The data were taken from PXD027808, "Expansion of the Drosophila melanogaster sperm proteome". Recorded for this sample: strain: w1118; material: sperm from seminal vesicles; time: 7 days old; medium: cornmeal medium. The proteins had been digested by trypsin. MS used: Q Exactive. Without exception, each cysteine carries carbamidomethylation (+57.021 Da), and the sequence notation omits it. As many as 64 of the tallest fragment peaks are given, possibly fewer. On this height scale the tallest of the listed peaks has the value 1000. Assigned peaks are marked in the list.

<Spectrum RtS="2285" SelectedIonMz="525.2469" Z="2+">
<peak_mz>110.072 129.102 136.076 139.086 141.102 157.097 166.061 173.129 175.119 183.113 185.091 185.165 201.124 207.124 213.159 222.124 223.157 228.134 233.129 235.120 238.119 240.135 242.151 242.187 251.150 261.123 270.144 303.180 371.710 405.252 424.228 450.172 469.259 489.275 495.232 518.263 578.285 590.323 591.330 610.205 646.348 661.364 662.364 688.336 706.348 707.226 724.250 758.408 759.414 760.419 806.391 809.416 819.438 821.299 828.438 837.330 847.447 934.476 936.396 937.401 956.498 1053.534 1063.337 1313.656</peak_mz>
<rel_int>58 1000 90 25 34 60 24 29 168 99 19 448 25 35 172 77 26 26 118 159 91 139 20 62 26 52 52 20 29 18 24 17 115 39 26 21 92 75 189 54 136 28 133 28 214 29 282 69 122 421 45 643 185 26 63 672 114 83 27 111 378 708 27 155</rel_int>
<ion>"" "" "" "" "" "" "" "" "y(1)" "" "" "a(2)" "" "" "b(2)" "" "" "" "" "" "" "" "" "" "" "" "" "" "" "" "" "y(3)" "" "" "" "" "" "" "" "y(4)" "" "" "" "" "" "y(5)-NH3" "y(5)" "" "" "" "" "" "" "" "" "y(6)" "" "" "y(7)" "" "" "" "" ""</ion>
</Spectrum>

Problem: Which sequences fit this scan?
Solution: IVLNCCDR
Probability: 99%

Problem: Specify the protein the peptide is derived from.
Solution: Cilia- and flagella-associated protein 52 (CG10064-RA, W8NYV8), residues 250 to 257; it is shared, with other genes numbering 2.

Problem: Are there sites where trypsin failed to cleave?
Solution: No missed cleavages.